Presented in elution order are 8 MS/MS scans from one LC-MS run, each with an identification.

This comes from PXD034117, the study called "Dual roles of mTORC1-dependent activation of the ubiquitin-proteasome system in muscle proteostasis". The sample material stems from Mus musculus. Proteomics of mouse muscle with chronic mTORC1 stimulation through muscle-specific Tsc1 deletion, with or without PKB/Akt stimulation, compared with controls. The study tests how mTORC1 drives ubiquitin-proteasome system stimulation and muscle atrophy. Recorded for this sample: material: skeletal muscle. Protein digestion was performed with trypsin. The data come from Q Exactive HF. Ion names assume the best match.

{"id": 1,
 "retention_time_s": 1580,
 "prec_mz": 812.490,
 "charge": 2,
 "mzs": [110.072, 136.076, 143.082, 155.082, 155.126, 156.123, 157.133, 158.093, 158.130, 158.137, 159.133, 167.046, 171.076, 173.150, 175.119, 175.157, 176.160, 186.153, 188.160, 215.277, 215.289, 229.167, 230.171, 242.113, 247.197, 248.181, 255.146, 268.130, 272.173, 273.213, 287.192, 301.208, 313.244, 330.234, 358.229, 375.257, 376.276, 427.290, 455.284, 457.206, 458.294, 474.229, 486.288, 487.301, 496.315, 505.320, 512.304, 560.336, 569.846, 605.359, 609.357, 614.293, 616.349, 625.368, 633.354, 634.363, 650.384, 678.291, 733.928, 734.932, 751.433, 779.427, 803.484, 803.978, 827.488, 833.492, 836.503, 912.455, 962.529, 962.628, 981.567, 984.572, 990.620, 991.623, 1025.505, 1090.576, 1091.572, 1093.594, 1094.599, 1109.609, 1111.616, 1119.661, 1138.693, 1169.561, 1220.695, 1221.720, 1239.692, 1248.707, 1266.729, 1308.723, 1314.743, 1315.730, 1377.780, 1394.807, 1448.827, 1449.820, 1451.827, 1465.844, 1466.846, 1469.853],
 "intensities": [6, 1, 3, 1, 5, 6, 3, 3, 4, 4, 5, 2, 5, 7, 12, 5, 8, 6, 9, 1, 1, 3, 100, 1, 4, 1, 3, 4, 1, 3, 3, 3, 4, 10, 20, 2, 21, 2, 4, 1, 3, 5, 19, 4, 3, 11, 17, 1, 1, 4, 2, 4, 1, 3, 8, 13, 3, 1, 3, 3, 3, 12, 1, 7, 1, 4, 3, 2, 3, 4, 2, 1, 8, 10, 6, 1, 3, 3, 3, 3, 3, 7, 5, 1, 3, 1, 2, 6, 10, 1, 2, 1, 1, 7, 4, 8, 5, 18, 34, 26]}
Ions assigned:
376.276 y1
505.320 y2
634.363 y3
991.623 y4
496.315 y4²⁺
1138.693 y5
569.846 y5²⁺
358.229 b1
486.288 b2
633.354 b3
990.620 b4
1119.661 b5
560.336 b5²⁺
1248.707 b6
616.349 y3-H2O
625.368 y6-NH3²⁺
330.234 a1
458.294 a2
605.359 a3
962.628 a4
803.484 precursor-H2O²⁺
803.978 precursor-NH3²⁺
230.171 tag ion
Candidates, best first:
1. [TMT6plex]-QQFK[TMT6plex]EEK[TMT6plex] (prob. 0.99)
Modified residues: a TMT 6/10/11-plex tag on the N-terminus, a TMT 6/10/11-plex tag on K4 and a TMT 6/10/11-plex tag on K7; Matched intensity: 42%; Bond coverage: 6 of 6

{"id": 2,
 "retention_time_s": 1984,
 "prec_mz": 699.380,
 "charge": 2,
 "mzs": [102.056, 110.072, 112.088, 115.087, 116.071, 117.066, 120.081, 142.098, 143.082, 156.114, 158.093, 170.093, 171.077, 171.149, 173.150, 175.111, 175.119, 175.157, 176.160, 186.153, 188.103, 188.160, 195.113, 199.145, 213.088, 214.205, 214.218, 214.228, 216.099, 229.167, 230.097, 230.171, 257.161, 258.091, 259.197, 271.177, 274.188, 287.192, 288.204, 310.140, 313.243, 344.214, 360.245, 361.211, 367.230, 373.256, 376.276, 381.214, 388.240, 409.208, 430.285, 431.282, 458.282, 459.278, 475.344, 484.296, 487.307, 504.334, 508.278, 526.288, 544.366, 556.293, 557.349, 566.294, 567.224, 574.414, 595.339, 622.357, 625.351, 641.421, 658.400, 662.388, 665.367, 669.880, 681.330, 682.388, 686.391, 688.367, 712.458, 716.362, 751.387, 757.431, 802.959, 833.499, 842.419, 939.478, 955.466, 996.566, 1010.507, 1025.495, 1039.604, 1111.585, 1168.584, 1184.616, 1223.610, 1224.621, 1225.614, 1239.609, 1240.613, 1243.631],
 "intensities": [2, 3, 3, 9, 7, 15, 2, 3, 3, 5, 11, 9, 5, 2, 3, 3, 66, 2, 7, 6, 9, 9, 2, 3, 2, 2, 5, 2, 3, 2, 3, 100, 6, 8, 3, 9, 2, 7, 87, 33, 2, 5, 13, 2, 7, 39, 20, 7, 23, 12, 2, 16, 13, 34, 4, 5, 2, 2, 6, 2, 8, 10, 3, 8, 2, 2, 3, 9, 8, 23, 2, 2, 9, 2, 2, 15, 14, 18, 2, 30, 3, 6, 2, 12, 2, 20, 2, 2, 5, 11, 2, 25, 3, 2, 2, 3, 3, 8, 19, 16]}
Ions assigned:
175.119 y1
274.188 y2
373.256 y3
682.388 y6
842.419 y7
939.478 y8
1010.507 y9
287.192 b1
388.240 b2
459.278 b3
716.362 b5
1025.495 b8
158.093 y1-NH3
257.161 y2-NH3
665.367 y6-NH3
259.197 a1
360.245 a2
431.282 a3
688.367 a5
310.140 internal PPD
409.208 internal PPDV
508.278 internal PPDVV
567.224 internal PC[Carbamidomethyl]PPD
112.088 R-NH3 immonium
230.171 tag ion
Candidates, best first:
1. [TMT6plex]-GTAPC[Carbamidomethyl]PPDVVR (prob. 0.99)
Modified residues: a TMT 6/10/11-plex tag on the N-terminus and carbamidomethylation on C5; Matched intensity: 49%; Bond coverage: 8 of 10
Apparently also in the isolation window: [TMT6plex]-MK[TMT6plex]DYDLR (2+, m/z 699.90): y2 288.204, y4 566.294, b3 833.499, b4 996.566, b5 1111.585

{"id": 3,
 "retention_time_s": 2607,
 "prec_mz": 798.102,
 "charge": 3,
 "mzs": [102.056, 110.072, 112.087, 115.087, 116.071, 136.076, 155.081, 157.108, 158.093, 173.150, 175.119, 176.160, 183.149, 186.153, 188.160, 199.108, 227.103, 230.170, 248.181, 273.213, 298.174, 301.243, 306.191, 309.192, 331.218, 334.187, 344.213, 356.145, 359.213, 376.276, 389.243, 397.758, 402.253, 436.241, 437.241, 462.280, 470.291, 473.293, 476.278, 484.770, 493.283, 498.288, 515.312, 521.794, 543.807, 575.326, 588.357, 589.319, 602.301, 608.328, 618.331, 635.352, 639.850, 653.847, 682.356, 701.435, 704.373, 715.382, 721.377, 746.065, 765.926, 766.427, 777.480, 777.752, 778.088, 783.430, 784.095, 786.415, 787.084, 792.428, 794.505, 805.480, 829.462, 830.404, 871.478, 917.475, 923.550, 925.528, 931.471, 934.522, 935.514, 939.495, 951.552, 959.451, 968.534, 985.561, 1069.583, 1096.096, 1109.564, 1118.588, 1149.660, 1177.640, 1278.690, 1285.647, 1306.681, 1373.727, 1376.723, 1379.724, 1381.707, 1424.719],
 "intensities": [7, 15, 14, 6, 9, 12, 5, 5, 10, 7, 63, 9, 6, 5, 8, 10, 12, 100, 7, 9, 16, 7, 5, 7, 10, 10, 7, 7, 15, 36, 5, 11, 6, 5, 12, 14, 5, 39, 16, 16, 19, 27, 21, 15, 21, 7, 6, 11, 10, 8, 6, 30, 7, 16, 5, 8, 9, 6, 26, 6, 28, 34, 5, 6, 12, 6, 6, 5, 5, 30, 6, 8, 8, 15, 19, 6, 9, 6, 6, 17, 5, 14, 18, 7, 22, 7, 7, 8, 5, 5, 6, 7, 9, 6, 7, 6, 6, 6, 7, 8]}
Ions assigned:
175.119 y1
635.352 y5
985.561 y8
493.283 y8²⁺
543.807 y9²⁺
608.328 y10²⁺
721.377 y12²⁺
939.495 y16²⁺
359.213 b1
515.312 b2
951.552 b6
476.278 b6²⁺
1177.640 b8
589.319 b8²⁺
1306.681 b9
653.847 b9²⁺
704.373 b10²⁺
157.108 y1-H2O
158.093 y1-NH3
618.331 y5-NH3
871.478 y7-NH3
436.241 y7-NH3²⁺
968.534 y8-NH3
484.770 y8-NH3²⁺
1069.583 y9-NH3
1424.719 y12-NH3
498.288 b2-NH3
298.174 b3-NH3²⁺
805.480 b5-NH3
934.522 b6-NH3
331.218 a1
923.550 a6
1278.690 a9
792.428 precursor-NH3³⁺
199.108 internal TP
227.103 internal EP
356.145 internal EPE
437.241 internal PPIE
102.056 E immonium
112.087 R-NH3 immonium
136.076 Y immonium
230.170 tag ion
Candidates, best first:
1. [TMT6plex]-ERPPIEPEETPPRPSLYR (prob. 0.90)
Modified residues: a TMT 6/10/11-plex tag on the N-terminus; Matched intensity: 57%; Bond coverage: 8 of 17

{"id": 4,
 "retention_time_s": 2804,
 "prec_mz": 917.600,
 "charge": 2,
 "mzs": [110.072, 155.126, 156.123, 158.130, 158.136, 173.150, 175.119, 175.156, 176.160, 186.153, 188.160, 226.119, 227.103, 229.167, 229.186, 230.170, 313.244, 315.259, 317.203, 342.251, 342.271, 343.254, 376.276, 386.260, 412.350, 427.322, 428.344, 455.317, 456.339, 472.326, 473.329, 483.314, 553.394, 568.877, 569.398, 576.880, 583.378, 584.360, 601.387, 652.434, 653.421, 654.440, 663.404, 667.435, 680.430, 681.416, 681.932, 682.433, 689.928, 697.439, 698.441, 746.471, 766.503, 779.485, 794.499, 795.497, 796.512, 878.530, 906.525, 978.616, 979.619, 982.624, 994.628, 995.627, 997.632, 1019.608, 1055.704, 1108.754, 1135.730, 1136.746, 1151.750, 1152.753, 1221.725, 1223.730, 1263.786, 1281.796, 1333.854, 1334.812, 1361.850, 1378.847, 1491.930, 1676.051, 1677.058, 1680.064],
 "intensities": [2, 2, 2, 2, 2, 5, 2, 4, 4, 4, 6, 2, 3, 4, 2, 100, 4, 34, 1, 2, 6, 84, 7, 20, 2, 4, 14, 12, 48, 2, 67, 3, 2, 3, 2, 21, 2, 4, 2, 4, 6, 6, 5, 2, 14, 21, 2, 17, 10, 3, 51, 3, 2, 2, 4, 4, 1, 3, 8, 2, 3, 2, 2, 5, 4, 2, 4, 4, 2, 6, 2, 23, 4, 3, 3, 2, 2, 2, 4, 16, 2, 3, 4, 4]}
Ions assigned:
376.276 y1
473.329 y2
601.387 y3
698.441 y4
1055.704 y5
1152.753 y6
576.880 y6²⁺
1281.796 y7
1378.847 y8
689.928 y8²⁺
1491.930 y9
746.471 y9²⁺
343.254 b1
456.339 b2
553.394 b3
682.433 b4
779.485 b5
1136.746 b6
568.877 b6²⁺
1361.850 b8
455.317 y2-H2O
583.378 y3-H2O
584.360 y3-NH3
680.430 y4-H2O
681.416 y4-NH3
1135.730 y6-NH3
1263.786 y7-H2O
315.259 a1
428.344 a2
654.440 a4
1108.754 a6
1333.854 a8
226.119 internal PQ
227.103 internal PE
906.525 internal PEPK[TMT6plex]PQ
230.170 tag ion
Candidates, best first:
1. [TMT6plex]-LLPEPK[TMT6plex]PQPK[TMT6plex] (prob. 0.99)
Modified residues: a TMT 6/10/11-plex tag on the N-terminus, a TMT 6/10/11-plex tag on K6 and a TMT 6/10/11-plex tag on K10; Matched intensity: 79%; Bond coverage: 9 of 9

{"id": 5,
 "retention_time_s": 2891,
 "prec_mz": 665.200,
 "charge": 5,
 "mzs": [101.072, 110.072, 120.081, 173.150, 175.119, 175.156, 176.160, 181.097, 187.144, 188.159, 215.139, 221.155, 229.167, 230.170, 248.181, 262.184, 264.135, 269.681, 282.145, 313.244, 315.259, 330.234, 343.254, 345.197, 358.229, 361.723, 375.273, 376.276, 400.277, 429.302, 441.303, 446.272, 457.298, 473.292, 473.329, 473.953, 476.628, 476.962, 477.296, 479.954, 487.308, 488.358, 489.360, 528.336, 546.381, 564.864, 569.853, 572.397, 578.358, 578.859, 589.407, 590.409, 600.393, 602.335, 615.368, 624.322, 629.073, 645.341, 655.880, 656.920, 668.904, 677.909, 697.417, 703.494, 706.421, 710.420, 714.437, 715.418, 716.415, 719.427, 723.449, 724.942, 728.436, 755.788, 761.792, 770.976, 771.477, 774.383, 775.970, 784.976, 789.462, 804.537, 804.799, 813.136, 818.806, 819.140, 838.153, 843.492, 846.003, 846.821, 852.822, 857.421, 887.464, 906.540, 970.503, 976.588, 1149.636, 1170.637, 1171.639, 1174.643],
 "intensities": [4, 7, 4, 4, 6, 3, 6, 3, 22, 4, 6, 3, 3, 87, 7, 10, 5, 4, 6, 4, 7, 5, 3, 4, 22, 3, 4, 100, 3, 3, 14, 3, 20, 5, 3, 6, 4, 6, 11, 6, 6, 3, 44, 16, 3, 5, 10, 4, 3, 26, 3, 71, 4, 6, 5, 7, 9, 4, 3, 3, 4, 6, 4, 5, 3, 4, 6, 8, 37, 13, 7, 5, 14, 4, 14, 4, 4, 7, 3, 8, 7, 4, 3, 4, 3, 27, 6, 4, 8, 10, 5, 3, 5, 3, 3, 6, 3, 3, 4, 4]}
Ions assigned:
376.276 y1
489.360 y2
590.409 y3
703.494 y4
804.537 y5
976.588 y7
358.229 b1
457.298 b2
528.336 b3
615.368 b4
572.397 y3-H2O
330.234 a1
429.302 a2
600.393 internal IEK[TMT6plex]
714.437 internal IEK[TMT6plex]N
101.072 Q immonium
230.170 tag ion
Candidates, best first:
1. [TMT6plex]-QVASM[Oxidation]TK[TMT6plex]PTTIIEK[TMT6plex]NGDTITIK[TMT6plex] (prob. 0.90)
Modified residues: a TMT 6/10/11-plex tag on the N-terminus, oxidation on M5, a TMT 6/10/11-plex tag on K7, a TMT 6/10/11-plex tag on K14 and a TMT 6/10/11-plex tag on K22; Matched intensity: 43%; Bond coverage: 10 of 21

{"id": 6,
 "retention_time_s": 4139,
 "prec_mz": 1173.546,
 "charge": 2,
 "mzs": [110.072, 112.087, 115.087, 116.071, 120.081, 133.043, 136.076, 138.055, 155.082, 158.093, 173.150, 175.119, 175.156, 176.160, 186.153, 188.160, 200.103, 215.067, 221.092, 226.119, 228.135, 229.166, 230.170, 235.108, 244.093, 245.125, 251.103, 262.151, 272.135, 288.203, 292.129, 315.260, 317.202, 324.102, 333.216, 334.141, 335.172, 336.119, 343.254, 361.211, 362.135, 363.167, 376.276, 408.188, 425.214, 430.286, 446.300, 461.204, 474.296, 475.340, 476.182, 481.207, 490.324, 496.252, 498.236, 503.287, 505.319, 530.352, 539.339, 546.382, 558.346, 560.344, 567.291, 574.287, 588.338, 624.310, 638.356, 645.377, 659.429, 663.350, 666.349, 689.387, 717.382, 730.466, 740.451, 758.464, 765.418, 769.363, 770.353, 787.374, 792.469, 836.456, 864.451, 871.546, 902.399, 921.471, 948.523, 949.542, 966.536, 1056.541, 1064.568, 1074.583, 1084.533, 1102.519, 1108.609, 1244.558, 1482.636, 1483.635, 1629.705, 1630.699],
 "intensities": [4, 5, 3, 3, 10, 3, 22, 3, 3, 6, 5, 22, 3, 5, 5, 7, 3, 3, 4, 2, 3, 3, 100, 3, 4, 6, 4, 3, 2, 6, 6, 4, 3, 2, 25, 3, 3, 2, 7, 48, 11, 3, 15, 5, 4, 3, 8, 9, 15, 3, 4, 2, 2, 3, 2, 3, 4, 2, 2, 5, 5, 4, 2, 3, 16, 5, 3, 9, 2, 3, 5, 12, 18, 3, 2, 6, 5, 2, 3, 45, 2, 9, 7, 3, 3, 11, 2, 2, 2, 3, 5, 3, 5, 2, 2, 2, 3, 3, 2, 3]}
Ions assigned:
175.119 y1
262.151 y2
425.214 y3
496.252 y4
567.291 y5
624.310 y6
787.374 y7
902.399 y8
1102.519 y10
1482.636 y13
1629.705 y14
361.211 b1
474.296 b2
588.338 b3
717.382 b4
864.451 b5
921.471 b6
1084.533 b7
1244.558 b8
158.093 y1-NH3
245.125 y2-NH3
408.188 y3-NH3
769.363 y7-H2O
770.353 y7-NH3
333.216 a1
446.300 a2
560.344 a3
689.387 a4
836.456 a5
1056.541 a7
200.103 internal GAA
221.092 internal GY
228.135 internal IN
235.108 internal AY
244.093 internal NE
251.103 internal YS
292.129 internal YGA
324.102 internal YC[Carbamidomethyl]
334.141 internal EFG
336.119 internal DYG
363.167 internal YGAA
476.182 internal C[Carbamidomethyl]SLD
112.087 R-NH3 immonium
120.081 F immonium
133.043 C(cam) immonium
136.076 Y immonium
230.170 tag ion
1483.635 y13 iso1
1630.699 y14 iso1
Candidates, best first:
1. [TMT6plex]-MINEFGYC[Carbamidomethyl]SLDYGAAYSR (prob. 0.99)
Modified residues: a TMT 6/10/11-plex tag on the N-terminus and carbamidomethylation on C8; Matched intensity: 71%; Bond coverage: 16 of 17

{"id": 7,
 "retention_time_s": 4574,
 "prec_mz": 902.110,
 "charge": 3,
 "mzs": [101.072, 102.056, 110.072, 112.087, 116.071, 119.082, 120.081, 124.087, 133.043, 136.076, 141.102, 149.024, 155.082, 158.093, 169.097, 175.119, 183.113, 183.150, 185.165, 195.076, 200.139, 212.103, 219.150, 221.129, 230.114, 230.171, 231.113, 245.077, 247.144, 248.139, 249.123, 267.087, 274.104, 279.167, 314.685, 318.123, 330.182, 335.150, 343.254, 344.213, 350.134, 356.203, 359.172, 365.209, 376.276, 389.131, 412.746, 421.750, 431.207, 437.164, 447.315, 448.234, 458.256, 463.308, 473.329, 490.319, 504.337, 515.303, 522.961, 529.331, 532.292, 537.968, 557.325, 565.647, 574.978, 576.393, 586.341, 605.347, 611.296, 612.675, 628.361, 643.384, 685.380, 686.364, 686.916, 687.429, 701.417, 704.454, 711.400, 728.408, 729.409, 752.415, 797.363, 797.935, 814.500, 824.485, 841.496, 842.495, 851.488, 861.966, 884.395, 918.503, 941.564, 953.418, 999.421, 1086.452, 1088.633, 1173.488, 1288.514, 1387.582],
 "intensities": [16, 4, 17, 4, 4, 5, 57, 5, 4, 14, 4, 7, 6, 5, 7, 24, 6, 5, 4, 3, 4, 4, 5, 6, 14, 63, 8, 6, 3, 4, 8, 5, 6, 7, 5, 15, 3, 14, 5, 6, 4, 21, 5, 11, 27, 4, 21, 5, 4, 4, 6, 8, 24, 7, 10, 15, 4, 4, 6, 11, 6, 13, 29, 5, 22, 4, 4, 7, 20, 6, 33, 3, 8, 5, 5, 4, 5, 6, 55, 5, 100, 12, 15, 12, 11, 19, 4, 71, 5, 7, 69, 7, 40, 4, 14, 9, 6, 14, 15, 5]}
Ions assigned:
175.119 y1
335.150 y2
448.234 y3
611.296 y4
797.363 y6
884.395 y7
999.421 y8
1086.452 y9
1173.488 y10
1288.514 y11
1387.582 y12
344.213 b1
458.256 b2
557.325 b3
628.361 b4
729.409 b5
842.495 b6
941.564 b7
1088.633 b8
158.093 y1-NH3
318.123 y2-NH3
431.207 y3-NH3
711.400 b5-H2O
824.485 b6-H2O
529.331 a3
701.417 a5
814.500 a6
212.103 internal TQ-H2O
219.150 internal VF-CO
221.129 internal FT-CO
230.114 internal TQ
231.113 internal FT-H2O
247.144 internal VF
249.123 internal FT
274.104 internal SGE
350.134 internal GEY
389.131 internal DSGE
437.164 internal SGEY
101.072 Q immonium
102.056 E immonium
112.087 R-NH3 immonium
120.081 F immonium
133.043 C(cam) immonium
136.076 Y immonium
230.171 tag ion
Candidates, best first:
1. [TMT6plex]-NNVATLVFTQVDSSDSGEYIC[Carbamidomethyl]R (prob. 0.99)
Modified residues: a TMT 6/10/11-plex tag on the N-terminus and carbamidomethylation on C21; Matched intensity: 68%; Bond coverage: 19 of 21

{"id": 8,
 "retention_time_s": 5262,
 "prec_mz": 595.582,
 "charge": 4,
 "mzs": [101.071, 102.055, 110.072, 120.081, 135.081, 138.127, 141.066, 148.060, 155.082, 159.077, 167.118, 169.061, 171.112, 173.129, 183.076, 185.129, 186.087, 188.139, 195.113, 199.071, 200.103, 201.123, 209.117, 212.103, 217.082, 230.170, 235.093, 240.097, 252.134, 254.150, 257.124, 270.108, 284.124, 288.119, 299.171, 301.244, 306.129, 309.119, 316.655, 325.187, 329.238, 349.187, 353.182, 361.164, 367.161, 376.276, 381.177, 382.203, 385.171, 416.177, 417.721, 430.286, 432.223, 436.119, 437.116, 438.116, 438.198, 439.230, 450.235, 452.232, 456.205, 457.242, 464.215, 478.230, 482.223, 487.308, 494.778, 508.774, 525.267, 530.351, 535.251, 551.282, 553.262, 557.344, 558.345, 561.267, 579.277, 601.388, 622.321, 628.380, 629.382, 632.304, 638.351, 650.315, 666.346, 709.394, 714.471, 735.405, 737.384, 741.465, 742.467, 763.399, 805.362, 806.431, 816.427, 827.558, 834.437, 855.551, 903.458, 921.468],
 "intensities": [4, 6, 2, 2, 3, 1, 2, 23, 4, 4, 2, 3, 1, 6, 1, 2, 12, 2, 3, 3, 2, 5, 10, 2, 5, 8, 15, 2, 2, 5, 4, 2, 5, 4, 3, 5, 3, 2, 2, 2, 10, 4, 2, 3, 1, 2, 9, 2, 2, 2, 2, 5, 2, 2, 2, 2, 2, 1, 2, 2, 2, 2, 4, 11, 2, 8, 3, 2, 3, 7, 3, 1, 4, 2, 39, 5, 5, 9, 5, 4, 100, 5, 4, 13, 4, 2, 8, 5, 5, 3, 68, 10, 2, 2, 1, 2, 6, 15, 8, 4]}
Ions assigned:
148.060 y1
235.093 y2
306.129 y3
329.238 b1
430.286 b2
487.308 b3
558.345 b4
629.382 b5
742.467 b6
855.551 b7
217.082 y2-H2O
288.119 y3-H2O
416.177 y4-H2O
301.244 a1
530.351 a4
601.388 a5
714.471 a6
827.558 a7
141.066 internal TG-H2O
155.082 internal PG
159.077 internal TG
167.118 internal PP-CO
171.112 internal LG
173.129 internal SL-CO
185.129 internal AL
186.087 internal GQ
195.113 internal PP
200.103 internal QA
201.123 internal SL
252.134 internal PPG
257.124 internal GQA
284.124 internal PGE
299.171 internal LGQ
349.187 internal PPPG
381.177 internal PPGE
385.171 internal PGET
478.230 internal PPPGE
482.223 internal PPGET
553.262 internal PPGETA
579.277 internal PPPGET
101.071 Q immonium
102.055 E immonium
230.170 tag ion
Candidates, best first:
1. [TMT6plex]-VTGAALIPPPGETALASLGQASE (prob. 0.90)
Modified residues: a TMT 6/10/11-plex tag on the N-terminus; Matched intensity: 71%; Bond coverage: 10 of 22